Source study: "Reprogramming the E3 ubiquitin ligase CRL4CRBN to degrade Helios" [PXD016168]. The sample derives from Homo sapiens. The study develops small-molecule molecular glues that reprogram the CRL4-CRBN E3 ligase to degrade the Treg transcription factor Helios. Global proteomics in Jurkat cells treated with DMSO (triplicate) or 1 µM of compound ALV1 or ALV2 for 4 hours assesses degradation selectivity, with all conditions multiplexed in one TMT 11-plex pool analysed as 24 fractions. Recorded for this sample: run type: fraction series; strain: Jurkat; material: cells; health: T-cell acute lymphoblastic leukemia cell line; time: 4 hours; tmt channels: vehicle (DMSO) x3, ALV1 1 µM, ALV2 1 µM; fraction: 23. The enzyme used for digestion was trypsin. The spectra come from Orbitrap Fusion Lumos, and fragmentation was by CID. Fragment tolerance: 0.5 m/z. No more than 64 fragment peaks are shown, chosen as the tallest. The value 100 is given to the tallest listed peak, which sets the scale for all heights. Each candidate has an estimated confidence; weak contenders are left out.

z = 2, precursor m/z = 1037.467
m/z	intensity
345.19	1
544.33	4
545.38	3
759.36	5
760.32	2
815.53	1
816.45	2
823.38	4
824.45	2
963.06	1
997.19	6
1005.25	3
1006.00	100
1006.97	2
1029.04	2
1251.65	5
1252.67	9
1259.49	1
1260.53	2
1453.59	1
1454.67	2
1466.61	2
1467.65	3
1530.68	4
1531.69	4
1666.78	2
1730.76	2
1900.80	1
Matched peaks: 544.33: y4 | 815.53: y7 +GVD | 1251.65: y11 | 345.19: b1 +[TMT6plex]-D | 823.38: b5 | 1259.49: b9 | 1530.68: b12 +GVD | 824.45: b5 iso1 | 1531.69: b12 iso1
Best candidate: [TMT6plex]-DM[Oxidation]ESDYSGQ[Deamidated]GVDQLQR
Confidence: moderate
Other candidates: none in contention
Measured neutral mass: 2072.919 Da